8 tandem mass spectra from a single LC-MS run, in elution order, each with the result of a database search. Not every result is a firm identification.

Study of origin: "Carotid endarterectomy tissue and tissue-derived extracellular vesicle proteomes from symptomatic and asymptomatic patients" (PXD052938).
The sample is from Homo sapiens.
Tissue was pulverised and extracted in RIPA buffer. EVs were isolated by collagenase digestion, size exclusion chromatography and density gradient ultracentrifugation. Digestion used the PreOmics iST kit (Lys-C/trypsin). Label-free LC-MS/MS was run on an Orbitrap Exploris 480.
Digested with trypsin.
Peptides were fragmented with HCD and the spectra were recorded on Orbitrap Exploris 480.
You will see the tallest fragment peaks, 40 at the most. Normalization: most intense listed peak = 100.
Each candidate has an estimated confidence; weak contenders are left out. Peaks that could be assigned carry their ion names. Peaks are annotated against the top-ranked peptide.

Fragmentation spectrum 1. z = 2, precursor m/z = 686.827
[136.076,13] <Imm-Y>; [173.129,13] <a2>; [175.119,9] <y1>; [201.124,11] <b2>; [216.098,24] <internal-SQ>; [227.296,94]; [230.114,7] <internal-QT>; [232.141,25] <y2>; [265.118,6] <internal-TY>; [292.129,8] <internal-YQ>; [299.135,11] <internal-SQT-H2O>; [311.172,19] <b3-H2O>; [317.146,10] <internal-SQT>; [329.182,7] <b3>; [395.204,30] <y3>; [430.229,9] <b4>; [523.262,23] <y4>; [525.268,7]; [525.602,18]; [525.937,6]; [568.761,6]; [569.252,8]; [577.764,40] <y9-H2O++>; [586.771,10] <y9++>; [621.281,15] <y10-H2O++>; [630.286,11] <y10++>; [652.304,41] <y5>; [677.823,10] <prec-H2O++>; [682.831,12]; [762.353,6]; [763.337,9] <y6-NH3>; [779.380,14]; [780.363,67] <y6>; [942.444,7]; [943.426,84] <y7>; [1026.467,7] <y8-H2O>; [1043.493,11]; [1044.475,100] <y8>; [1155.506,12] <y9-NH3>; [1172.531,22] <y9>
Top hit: ISQTYQQ[Deamidated]QYGR 95%
PTMs: deamidation on Q7
Bond coverage: 10 of 10

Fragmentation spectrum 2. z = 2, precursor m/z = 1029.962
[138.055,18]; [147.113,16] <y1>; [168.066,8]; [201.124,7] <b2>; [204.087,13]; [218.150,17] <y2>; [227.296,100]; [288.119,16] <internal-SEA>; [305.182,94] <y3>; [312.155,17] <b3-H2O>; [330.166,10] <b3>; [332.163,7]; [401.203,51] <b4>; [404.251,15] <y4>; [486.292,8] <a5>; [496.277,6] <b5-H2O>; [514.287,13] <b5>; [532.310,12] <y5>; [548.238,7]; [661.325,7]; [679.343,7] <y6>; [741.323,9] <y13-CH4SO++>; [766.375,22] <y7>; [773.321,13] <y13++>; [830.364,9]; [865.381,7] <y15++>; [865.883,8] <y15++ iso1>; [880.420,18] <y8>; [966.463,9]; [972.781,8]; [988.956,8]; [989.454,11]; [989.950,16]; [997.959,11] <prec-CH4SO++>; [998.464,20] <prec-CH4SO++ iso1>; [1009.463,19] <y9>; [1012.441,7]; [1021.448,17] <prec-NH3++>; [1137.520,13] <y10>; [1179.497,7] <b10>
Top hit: ISEAIM[Dioxidation]NMQENSM[Oxidation]QVSAK 50%; or ISEAIMNM[Dioxidation]QENSM[Oxidation]QVSAK 35%
Localization is not certain.

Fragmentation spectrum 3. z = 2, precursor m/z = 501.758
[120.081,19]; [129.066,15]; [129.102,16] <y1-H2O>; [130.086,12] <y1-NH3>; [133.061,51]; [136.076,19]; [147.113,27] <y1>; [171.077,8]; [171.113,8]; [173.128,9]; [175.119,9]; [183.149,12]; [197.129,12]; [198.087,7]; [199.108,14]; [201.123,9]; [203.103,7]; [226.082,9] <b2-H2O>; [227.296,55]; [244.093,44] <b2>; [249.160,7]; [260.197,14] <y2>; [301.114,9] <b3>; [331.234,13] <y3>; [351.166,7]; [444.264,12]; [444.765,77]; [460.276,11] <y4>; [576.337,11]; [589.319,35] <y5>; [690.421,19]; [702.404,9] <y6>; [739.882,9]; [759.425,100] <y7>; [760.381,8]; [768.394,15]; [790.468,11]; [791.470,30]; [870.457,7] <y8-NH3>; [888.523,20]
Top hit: N[Deamidated]QGIEEALK 75%; or NQ[Deamidated]GIEEALK 20%
Localization is not certain.

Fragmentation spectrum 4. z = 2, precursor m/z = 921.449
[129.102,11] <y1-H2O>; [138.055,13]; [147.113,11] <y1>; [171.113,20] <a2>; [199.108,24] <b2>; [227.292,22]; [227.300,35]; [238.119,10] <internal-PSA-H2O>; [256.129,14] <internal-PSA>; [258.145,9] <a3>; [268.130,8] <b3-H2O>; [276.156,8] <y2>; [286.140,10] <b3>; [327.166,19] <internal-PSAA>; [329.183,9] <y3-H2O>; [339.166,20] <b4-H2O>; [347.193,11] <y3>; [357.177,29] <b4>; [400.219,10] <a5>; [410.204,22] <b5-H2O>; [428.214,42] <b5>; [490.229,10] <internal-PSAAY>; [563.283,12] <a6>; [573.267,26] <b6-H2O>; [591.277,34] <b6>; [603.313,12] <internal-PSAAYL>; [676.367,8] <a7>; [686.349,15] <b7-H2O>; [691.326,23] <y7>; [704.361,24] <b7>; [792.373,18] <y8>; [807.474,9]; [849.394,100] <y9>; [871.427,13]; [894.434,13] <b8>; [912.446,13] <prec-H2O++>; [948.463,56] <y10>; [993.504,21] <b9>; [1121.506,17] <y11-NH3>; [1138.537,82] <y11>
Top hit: TPSAAYLW[Trp->Kynurenin]VGTGASEAEK 90%
PTMs: oxidation to kynurenine on W8
Bond coverage: 13 of 17

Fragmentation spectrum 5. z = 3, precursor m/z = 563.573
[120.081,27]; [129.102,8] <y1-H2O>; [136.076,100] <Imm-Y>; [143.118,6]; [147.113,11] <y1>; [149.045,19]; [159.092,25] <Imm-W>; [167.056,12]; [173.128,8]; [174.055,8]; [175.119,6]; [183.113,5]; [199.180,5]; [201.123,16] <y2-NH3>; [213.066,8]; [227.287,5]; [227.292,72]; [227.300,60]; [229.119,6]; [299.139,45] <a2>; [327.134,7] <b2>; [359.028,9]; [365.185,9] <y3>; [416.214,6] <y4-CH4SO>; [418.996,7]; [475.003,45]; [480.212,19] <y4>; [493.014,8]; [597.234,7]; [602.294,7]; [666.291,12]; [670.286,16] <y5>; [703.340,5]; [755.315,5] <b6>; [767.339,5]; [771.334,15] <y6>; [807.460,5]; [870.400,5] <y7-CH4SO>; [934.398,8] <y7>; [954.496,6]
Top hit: YYWGGQYTW[Trp->Kynurenin]DM[Oxidation]AK 85%
PTMs: oxidation to kynurenine on W9 and oxidation on M11
Bond coverage: 7 of 12

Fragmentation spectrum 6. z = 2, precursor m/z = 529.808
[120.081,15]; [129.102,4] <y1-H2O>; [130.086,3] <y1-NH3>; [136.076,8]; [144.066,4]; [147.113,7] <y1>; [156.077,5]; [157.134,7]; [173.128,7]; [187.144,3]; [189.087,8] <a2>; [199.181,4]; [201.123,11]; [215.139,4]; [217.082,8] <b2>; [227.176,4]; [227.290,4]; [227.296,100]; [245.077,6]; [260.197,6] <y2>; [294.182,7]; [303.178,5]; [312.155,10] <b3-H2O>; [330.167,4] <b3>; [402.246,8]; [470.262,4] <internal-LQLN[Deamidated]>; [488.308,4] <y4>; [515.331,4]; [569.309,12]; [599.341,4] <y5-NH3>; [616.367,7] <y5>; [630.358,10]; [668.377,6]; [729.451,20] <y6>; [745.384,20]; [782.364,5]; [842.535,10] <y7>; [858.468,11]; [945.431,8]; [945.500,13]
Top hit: DTILQLN[Deamidated]LK 95%
PTMs: deamidation on N7
Bond coverage: 6 of 8

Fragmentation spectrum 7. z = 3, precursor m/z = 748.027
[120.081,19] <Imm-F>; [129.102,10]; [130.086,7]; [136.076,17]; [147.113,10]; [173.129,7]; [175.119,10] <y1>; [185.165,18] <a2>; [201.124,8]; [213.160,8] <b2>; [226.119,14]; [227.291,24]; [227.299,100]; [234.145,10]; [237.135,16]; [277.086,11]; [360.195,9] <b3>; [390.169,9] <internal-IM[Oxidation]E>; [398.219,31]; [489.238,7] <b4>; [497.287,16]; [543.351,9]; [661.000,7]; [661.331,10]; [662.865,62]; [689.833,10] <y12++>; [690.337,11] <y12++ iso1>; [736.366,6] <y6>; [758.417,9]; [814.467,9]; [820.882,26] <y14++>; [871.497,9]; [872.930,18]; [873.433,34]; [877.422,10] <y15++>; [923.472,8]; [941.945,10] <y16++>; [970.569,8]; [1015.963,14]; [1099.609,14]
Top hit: VIM[Oxidation]ELFDN[Deamidated]DQVGKDEFLGR 60%; or VIM[Oxidation]ELFDNDQ[Deamidated]VGKDEFLGR 25%
Localization is not certain.

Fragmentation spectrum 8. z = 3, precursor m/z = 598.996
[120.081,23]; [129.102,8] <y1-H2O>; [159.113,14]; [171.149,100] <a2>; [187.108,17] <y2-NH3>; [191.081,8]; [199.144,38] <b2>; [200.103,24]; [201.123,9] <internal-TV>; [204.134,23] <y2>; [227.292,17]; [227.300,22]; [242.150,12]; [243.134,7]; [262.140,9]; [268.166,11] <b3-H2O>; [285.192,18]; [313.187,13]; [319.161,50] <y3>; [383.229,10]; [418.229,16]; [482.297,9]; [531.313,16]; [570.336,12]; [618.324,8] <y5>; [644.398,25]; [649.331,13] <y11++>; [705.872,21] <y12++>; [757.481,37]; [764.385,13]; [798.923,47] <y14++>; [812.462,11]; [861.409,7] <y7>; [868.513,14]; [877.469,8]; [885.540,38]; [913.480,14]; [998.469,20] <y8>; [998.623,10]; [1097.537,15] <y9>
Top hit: VVSVLTVVHQDWLN[Deamidated]GK 99%
PTMs: deamidation on N14
Bond coverage: 9 of 15